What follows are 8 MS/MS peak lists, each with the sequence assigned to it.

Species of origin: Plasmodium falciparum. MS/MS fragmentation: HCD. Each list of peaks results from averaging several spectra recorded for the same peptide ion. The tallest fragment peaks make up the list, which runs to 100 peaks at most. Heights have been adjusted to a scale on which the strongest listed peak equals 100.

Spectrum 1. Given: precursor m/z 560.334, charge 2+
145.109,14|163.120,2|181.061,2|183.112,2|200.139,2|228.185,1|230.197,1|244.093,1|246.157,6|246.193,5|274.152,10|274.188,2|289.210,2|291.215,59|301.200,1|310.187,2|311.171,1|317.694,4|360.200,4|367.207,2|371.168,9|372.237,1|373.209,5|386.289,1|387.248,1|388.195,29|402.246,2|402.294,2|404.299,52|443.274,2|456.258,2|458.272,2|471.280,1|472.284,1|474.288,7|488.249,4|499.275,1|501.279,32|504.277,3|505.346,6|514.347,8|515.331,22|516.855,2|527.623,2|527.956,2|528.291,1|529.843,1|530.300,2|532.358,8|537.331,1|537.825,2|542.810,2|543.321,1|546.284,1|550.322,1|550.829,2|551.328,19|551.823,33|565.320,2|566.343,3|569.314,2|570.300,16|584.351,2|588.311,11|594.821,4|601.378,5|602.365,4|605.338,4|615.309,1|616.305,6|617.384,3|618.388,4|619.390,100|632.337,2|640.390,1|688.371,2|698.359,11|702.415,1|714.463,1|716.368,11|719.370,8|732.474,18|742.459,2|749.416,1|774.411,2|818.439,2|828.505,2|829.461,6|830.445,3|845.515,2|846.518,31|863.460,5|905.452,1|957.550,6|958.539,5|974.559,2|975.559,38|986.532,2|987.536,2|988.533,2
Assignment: (itraq4)-ENISQLK(itraq4) - almost certain, 99%
Share of listed intensity explained: 72%
Cleavages seen: 6 of 6
Annotated peaks:
* 145.109 = whole tag
* 246.157 = a1
* 274.152 = b1
* 274.188 = y1-NH3
* 291.215 = y1
* 360.200 = a2
* 371.168 = b2-NH3
* 386.289 = y2-H2O
* 388.195 = b2
* 404.299 = y2
* 501.279 = b3
* 514.347 = y3-H2O
* 515.331 = y3-NH3
* 532.358 = y3
* 551.328 = precursor-H2O++
* 551.823 = precursor-NH3++
* 570.300 = b4-H2O
* 588.311 = b4
* 601.378 = y4-H2O
* 602.365 = y4-NH3
* 619.390 = y4
* 688.371 = a5
* 698.359 = b5-H2O
* 714.463 = y5-H2O
* 716.368 = b5
* 732.474 = y5
* 828.505 = y6-H2O
* 829.461 = b6
* 846.518 = y6

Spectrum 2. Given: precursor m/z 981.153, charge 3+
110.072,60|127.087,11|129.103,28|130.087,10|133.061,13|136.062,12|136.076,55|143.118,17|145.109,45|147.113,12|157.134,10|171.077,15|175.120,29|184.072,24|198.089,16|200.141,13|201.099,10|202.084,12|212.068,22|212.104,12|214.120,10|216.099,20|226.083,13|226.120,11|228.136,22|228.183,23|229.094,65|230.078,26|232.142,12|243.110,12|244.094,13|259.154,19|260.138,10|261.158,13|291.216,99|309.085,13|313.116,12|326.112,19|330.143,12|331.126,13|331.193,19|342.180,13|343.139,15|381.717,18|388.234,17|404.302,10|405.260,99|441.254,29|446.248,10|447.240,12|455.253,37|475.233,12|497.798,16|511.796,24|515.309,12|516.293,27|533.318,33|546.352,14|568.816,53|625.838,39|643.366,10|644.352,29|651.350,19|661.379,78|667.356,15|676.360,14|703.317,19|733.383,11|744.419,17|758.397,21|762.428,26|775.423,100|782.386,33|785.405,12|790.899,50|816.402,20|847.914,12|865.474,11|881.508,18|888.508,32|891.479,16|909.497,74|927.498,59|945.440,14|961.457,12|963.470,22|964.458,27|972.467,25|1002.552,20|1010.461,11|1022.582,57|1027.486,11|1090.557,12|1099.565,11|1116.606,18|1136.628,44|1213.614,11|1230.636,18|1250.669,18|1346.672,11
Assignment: (itraq4)-EK(itraq4)DTFINNTNDMNNNINQQNK(itraq4) - almost certain, 99%
Share of listed intensity explained: 65%
Cleavages seen: 17 of 20
Annotated peaks:
* 145.109 = whole tag
* 198.089 = NT-H2O internal
* 200.141 = IN-CO internal
* 201.099 = NN-CO internal
* 202.084 = ND-CO internal
* 216.099 = NT internal
* 228.136 = IN internal
* 229.094 = NN internal
* 230.078 = ND internal
* 243.110 = NQ internal
* 261.158 = FI internal
* 291.216 = y1
* 313.116 = TND-H2O internal
* 330.143 = NNT internal
* 331.126 = TND internal
* 331.193 = b3++
* 342.180 = INN internal
* 343.139 = NNN internal
* 381.717 = b4++
* 388.234 = y2-NH3
* 405.260 = y2
* 446.248 = b5-H2O++
* 455.253 = b5++
* 511.796 = b6++
* 515.309 = y3-H2O
* 516.293 = y3-NH3
* 533.318 = y3
* 546.352 = b2
* 568.816 = b7++
* 625.838 = b8++
* 643.366 = b3-H2O
* 644.352 = b3-NH3
* 661.379 = b3
* 667.356 = b9-H2O++
* 676.360 = b9++
* 733.383 = b10++
* 744.419 = b4-H2O
* 758.397 = y5-NH3
* 762.428 = b4
* 775.423 = y5
* 782.386 = b11-NH3++
* 790.899 = b11++
* 881.508 = a5
* 888.508 = y6
* 891.479 = b5-H2O
* 909.497 = b5
* 961.457 = b14-H2O++
* 1002.552 = y7
* 1022.582 = b6
* 1027.486 = b15++
* 1099.565 = y8-NH3
* 1136.628 = b7
* 1213.614 = y9-NH3
* 1230.636 = y9
* 1250.669 = b8

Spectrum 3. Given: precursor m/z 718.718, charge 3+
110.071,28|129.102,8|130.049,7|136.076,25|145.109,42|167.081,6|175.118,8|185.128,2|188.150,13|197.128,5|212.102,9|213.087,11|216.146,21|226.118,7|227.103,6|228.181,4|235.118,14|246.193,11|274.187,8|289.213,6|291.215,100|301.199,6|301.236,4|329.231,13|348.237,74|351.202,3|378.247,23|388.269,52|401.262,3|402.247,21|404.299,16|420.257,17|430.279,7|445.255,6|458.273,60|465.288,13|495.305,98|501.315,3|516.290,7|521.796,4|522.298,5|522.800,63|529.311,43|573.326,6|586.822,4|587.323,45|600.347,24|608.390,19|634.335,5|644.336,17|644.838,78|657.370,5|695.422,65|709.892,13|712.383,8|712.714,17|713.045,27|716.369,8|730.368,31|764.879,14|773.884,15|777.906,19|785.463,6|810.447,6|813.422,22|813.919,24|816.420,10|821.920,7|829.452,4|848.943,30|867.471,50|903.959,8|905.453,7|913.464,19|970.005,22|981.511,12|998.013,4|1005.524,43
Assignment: (itraq4)-ALEAAGK(itraq4)DENGDSIFGK(itraq4) - almost certain, 99%
Share of listed intensity explained: 67%
Cleavages seen: 16 of 16
Annotated peaks:
* 145.109 = whole tag
* 188.150 = a1
* 216.146 = b1
* 274.187 = y1-NH3
* 291.215 = y1
* 301.236 = a2
* 329.231 = b2
* 348.237 = y2
* 401.262 = AGK(itraq4) internal
* 430.279 = a3
* 445.255 = GK(itraq4)D internal
* 458.273 = b3
* 465.288 = b7++
* 495.305 = y3
* 501.315 = a4
* 516.290 = AGK(itraq4)D internal
* 522.800 = b8++
* 529.311 = b4
* 587.323 = b9++
* 600.347 = b5
* 608.390 = y4
* 657.370 = b6
* 695.422 = y5
* 712.714 = precursor-H2O+++
* 713.045 = precursor-NH3+++
* 730.368 = b12++
* 764.879 = b13-H2O++
* 773.884 = b13++
* 777.906 = y12++
* 810.447 = y6
* 813.422 = y13++
* 813.919 = y13++ isotope
* 821.920 = b14-NH3++
* 848.943 = y14++
* 867.471 = y7
* 903.959 = b15++
* 913.464 = y15++
* 970.005 = y16++
* 981.511 = y8

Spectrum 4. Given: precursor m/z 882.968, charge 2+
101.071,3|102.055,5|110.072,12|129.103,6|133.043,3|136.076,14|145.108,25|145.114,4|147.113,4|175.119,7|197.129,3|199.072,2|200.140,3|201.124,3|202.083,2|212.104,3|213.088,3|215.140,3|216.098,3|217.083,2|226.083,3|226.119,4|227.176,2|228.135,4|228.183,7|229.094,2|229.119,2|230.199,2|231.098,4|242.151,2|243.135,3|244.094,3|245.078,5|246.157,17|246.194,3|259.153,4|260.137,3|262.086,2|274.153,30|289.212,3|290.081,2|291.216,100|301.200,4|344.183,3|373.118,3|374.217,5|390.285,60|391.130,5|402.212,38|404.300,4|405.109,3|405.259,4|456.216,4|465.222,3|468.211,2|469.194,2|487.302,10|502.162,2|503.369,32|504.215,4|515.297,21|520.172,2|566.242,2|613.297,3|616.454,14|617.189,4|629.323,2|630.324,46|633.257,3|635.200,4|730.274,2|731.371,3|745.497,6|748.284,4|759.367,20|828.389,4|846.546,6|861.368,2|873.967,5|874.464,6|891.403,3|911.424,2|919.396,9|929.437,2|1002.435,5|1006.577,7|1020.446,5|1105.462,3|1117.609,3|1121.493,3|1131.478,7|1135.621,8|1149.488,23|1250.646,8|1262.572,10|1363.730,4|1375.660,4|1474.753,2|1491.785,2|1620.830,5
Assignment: (itraq4)-EQLDEC(cam)TEIIVK(itraq4) - almost certain, 99%
Share of listed intensity explained: 79%
Cleavages seen: 11 of 11
From protein: Ornithine aminotransferase (OAT, Q6LFH8)
Location: 394-405
Protein's organism: Plasmodium falciparum
Annotated peaks:
* 101.071 = immonium Q
* 102.055 = immonium E
* 133.043 = immonium C(cam)
* 145.108 = whole tag
* 201.124 = LD-CO internal
* 213.088 = TE-H2O internal
* 215.140 = EI-CO internal
* 217.083 = DE-CO internal
* 227.176 = II internal
* 229.119 = LD internal
* 231.098 = TE internal
* 242.151 = QL internal
* 243.135 = EI internal
* 245.078 = DE internal
* 246.157 = a1
* 262.086 = C(cam)T internal
* 274.153 = b1
* 290.081 = EC(cam) internal
* 291.216 = y1
* 344.183 = TEI internal
* 373.118 = EC(cam)T-H2O internal
* 374.217 = a2
* 390.285 = y2
* 391.130 = EC(cam)T internal
* 402.212 = b2
* 405.109 = DEC(cam) internal
* 487.302 = a3
* 503.369 = y3
* 504.215 = C(cam)TEI internal
* 515.297 = b3
* 520.172 = EC(cam)TE internal
* 613.297 = b4-NH3
* 616.454 = y4
* 630.324 = b4
* 731.371 = a5
* 745.497 = y5
* 759.367 = b5
* 846.546 = y6
* 873.967 = precursor-H2O++
* 874.464 = precursor-NH3++
* 891.403 = a6
* 919.396 = b6
* 1002.435 = b7-H2O
* 1006.577 = y7
* 1020.446 = b7
* 1117.609 = y8-H2O
* 1121.493 = a8
* 1131.478 = b8-H2O
* 1135.621 = y8
* 1149.488 = b8
* 1250.646 = y9
* 1262.572 = b9
* 1363.730 = y10
* 1375.660 = b10
* 1491.785 = y11

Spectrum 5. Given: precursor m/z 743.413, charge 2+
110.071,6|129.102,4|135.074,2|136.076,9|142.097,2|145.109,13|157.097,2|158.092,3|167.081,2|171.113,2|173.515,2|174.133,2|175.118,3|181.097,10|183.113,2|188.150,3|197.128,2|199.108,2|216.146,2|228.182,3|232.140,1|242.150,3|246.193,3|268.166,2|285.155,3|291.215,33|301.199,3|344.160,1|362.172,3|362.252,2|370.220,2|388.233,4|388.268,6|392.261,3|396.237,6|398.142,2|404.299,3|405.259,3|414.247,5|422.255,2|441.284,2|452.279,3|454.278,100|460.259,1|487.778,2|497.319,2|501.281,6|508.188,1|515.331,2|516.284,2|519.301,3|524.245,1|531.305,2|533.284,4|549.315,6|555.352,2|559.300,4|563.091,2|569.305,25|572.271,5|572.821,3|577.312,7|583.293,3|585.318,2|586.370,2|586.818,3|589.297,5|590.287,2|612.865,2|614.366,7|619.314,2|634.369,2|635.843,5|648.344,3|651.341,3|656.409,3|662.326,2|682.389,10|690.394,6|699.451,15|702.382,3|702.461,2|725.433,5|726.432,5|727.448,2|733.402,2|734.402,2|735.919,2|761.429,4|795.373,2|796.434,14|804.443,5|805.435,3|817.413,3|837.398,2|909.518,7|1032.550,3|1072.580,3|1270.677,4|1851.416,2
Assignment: (itraq4)-APTYLNIDYK(itraq4) - almost certain, 99%
Share of listed intensity explained: 60%
Cleavages seen: 8 of 9
Annotated peaks:
* 136.076 = immonium Y
* 145.109 = whole tag
* 171.113 = PT-CO internal
* 181.097 = PT-H2O internal
* 188.150 = a1
* 199.108 = PT internal
* 216.146 = b1
* 291.215 = y1
* 344.160 = PTY-H2O internal
* 362.172 = PTY internal
* 396.237 = b3-H2O
* 414.247 = b3
* 454.278 = y2
* 549.315 = a4
* 559.300 = b4-H2O
* 569.305 = y3
* 577.312 = b4
* 589.297 = PTYLN internal
* 635.843 = y9++
* 682.389 = y4
* 690.394 = b5
* 702.382 = PTYLNI internal
* 734.402 = precursor-H2O++
* 796.434 = y5
* 804.443 = b6
* 805.435 = b6 isotope
* 909.518 = y6
* 1032.550 = b8
* 1072.580 = y7
* 1270.677 = y9

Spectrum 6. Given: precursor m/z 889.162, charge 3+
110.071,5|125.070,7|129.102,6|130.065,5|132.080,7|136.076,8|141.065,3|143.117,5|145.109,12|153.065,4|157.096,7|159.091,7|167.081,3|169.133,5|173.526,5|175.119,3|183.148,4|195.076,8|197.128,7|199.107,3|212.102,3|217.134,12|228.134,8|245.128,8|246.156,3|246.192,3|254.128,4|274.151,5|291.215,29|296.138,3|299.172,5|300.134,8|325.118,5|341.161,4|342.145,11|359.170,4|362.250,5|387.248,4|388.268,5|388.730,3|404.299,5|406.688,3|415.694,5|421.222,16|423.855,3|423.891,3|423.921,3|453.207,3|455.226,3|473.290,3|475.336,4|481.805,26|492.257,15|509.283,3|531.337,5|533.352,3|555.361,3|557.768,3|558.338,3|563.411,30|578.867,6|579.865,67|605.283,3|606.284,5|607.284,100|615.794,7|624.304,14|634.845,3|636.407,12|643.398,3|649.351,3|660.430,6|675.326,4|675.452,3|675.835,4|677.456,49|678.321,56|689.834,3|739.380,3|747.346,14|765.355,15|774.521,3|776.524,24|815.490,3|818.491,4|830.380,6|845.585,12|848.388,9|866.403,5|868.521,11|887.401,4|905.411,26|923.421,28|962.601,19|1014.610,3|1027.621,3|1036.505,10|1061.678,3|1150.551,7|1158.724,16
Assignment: (itraq4)-EFADASTGINPFLPVWVNK(itraq4)K(itraq4) - almost certain, 99%
Share of listed intensity explained: 71%
Cleavages seen: 18 of 19
Annotated peaks:
* 145.109 = whole tag
* 159.091 = immonium W
* 169.133 = PV-CO internal
* 197.128 = PV internal
* 212.102 = NP internal
* 217.134 = PF-CO internal
* 228.134 = IN internal
* 245.128 = PF internal
* 246.156 = a1
* 274.151 = b1
* 291.215 = y1
* 359.170 = NPF internal
* 387.248 = NK(itraq4) internal
* 421.222 = b2
* 473.290 = y5-NH3++
* 481.805 = y5++
* 492.257 = b3
* 531.337 = y6++
* 563.411 = y2
* 579.865 = y7++
* 607.284 = b4
* 636.407 = y8++
* 660.430 = y3-NH3
* 677.456 = y3
* 678.321 = b5
* 747.346 = b6-H2O
* 765.355 = b6
* 776.524 = y4
* 815.490 = y11++
* 848.388 = b7-H2O
* 866.403 = b7
* 868.521 = PVWVNK(itraq4) internal
* 905.411 = b8-H2O
* 923.421 = b8
* 962.601 = y5
* 1036.505 = b9
* 1061.678 = y6
* 1150.551 = b10
* 1158.724 = y7

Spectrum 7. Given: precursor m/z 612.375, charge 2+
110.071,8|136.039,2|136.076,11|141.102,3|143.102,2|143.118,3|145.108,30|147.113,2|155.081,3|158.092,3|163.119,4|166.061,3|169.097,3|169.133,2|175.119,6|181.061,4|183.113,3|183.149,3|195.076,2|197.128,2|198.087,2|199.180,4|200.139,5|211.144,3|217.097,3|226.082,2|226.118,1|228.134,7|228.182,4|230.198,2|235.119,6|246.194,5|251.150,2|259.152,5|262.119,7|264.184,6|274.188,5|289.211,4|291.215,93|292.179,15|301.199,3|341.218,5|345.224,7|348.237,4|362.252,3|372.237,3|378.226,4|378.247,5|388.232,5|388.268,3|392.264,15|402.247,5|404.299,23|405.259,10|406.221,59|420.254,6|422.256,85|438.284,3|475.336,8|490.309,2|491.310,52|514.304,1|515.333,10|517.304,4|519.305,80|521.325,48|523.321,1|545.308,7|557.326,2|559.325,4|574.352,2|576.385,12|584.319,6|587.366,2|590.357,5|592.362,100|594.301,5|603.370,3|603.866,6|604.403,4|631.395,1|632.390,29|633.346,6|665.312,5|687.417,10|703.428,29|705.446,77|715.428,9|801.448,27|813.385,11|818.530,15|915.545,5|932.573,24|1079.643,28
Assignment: (itraq4)-FNIIAVMK(itraq4) - almost certain, 99%
Share of listed intensity explained: 67%
Cleavages seen: 7 of 7
From protein: Ubiquitin carboxyl-terminal hydrolase UCH54 (UCH54, Q8IIJ6)
Location: 326-333
Protein's organism: Plasmodium falciparum
Annotated peaks:
* 145.108 = whole tag
* 200.139 = NI-CO internal
* 228.134 = NI internal
* 264.184 = a1
* 274.188 = y1-NH3
* 291.215 = y1
* 292.179 = b1
* 341.218 = NII internal
* 378.226 = a2
* 406.221 = b2
* 422.256 = y2
* 491.310 = a3
* 519.305 = b3
* 521.325 = y3
* 574.352 = y4-H2O
* 592.362 = y4
* 603.370 = precursor-H2O++
* 603.866 = precursor-NH3++
* 604.403 = a4
* 632.390 = b4
* 703.428 = b5
* 705.446 = y5
* 818.530 = y6
* 932.573 = y7

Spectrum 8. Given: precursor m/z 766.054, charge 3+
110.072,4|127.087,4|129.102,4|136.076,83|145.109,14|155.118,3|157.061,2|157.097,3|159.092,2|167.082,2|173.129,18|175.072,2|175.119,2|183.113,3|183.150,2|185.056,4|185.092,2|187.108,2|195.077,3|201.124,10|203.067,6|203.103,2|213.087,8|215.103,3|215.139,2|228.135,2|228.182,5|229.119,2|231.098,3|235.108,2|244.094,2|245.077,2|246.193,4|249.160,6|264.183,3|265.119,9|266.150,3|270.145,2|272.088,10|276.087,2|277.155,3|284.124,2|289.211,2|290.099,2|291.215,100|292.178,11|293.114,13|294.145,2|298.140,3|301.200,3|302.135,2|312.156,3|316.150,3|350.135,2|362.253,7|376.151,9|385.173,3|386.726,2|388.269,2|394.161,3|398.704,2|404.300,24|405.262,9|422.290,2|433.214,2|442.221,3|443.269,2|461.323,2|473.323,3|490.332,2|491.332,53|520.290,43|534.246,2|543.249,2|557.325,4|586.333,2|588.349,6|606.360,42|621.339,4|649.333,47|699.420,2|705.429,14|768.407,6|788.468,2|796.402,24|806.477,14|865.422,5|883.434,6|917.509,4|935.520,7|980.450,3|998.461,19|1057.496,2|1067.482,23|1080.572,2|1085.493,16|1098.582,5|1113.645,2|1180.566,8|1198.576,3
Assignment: (itraq4)-FLDEFSDSLYETVDSIK(itraq4) - almost certain, 99%
Share of listed intensity explained: 88%
Cleavages seen: 16 of 16
Annotated peaks:
* 136.076 = immonium Y
* 145.109 = whole tag
* 173.129 = SL-CO internal
* 175.072 = SD-CO internal
* 183.113 = SL-H2O internal
* 185.056 = SD-H2O internal
* 187.108 = VD-CO internal
* 201.124 = SL internal
* 203.067 = SD internal
* 203.103 = ET-CO internal
* 213.087 = ET-H2O internal
* 215.103 = VD internal
* 229.119 = LD internal
* 231.098 = ET internal
* 235.108 = FS internal
* 245.077 = DE internal
* 249.160 = LY-CO internal
* 264.183 = a1
* 265.119 = YE-CO internal
* 272.088 = SDS-H2O internal
* 277.155 = LY internal
* 284.124 = VDS-H2O internal
* 290.099 = SDS internal
* 291.215 = y1
* 292.178 = b1
* 293.114 = YE internal
* 298.140 = DSL-H2O internal
* 302.135 = VDS internal
* 316.150 = DSL internal
* 350.135 = FSD internal
* 376.151 = YET-H2O internal
* 394.161 = YET internal
* 404.300 = y2
* 405.262 = b2
* 473.323 = y3-H2O
* 491.332 = y3
* 520.290 = b3
* 588.349 = y4-H2O
* 606.360 = y4
* 621.339 = a4
* 649.333 = b4
* 705.429 = y5
* 768.407 = a5
* 788.468 = y6-H2O
* 796.402 = b5
* 806.477 = y6
* 865.422 = b6-H2O
* 883.434 = b6
* 917.509 = y7-H2O
* 935.520 = y7
* 980.450 = b7-H2O
* 998.461 = b7
* 1057.496 = a8
* 1067.482 = b8-H2O
* 1080.572 = y8-H2O
* 1085.493 = b8
* 1098.582 = y8
* 1180.566 = b9-H2O
* 1198.576 = b9